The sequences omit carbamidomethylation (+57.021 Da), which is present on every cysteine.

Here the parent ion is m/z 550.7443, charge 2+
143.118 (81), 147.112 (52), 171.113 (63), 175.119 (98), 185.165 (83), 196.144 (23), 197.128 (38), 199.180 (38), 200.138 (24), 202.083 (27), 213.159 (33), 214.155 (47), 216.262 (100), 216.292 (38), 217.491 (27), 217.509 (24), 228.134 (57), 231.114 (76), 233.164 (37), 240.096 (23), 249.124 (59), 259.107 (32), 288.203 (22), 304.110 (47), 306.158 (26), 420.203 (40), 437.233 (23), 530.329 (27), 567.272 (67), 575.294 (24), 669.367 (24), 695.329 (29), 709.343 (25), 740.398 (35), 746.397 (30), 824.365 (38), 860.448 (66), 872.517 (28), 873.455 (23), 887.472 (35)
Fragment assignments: 175.119 is y1, 249.124 is a2, 259.107 is b2-18, 306.158 is y2, 420.203 is y3, 567.272 is y4, 695.329 is y5, 824.365 is y6
Peptide: EFEQFNMR (0.99)
Modified residues: none | Chemical formula: C48H69N13O15S | Calculated monoisotopic mass: 1099.4757 Da | Explained intensity: 23% | Bond coverage: 6 of 7 | Neutral mass: 1099.474 Da | Order not shown by the fragments: E1-F2

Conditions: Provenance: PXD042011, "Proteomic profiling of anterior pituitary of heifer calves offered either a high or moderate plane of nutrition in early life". Organism of origin: Bos taurus. Sample conditions: material: anterior pituitary; time: 21 weeks of age. Cleaved with trypsin. Tandem mass spectra were obtained on Q Exactive HF by means of HCD fragmentation.